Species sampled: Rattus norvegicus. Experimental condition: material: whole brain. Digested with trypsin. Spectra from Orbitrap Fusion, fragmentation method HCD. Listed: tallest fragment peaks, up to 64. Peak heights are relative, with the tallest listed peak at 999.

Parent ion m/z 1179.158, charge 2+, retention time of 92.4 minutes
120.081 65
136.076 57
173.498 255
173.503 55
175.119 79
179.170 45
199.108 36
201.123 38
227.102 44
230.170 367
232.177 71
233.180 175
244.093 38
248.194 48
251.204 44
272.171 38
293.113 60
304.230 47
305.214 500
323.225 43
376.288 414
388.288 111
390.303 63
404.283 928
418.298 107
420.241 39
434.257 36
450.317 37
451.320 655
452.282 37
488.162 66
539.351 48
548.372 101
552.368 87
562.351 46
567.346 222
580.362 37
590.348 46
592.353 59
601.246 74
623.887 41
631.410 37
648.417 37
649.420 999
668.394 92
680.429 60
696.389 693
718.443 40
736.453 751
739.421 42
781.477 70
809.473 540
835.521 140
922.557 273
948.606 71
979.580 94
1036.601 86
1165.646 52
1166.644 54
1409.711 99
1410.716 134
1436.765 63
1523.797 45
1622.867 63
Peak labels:
- y1 +K(tmtpro), 451.32
- y2 +T, 552.37
- y3 +P, 649.42
- y4 +S, 736.45
- y5 +V, 835.52
- y6 +I, 948.61
- b1 +(tmtpro)-V, 404.28
- b2 +Y, 567.35
- b3 +E, 696.39
- b4 +L, 809.47
- b5 +L, 922.56
- b6 +G, 979.58
- b7 +G, 1036.60
- b8 +E, 1165.65
- b10 +ED, 1409.71
- y3-H2O, 631.41
- y4-H2O, 718.44
- a1, 376.29
- a2, 539.35
- a3, 668.39
- a4, 781.48
- int(PT), 199.11
- int(GGE), 244.09
- int(YE), 293.11
- immonium Y, 136.08
- intact tag, 305.21
- b8 isotope, 1166.64
- b10 isotope, 1410.72
Call: (tmtpro)-VYELLGGEEDIVSPTK(tmtpro), 99%
Molecular formula: C94[13C]14H175N19[15N]4O34
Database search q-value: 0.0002
From protein: FYVE, RhoGEF and PH domain-containing protein 1 (Fgd1, A0A8I5ZMG2)
Position in protein: 575-590
Species: Rattus norvegicus
Order not shown by the fragments: E9-D10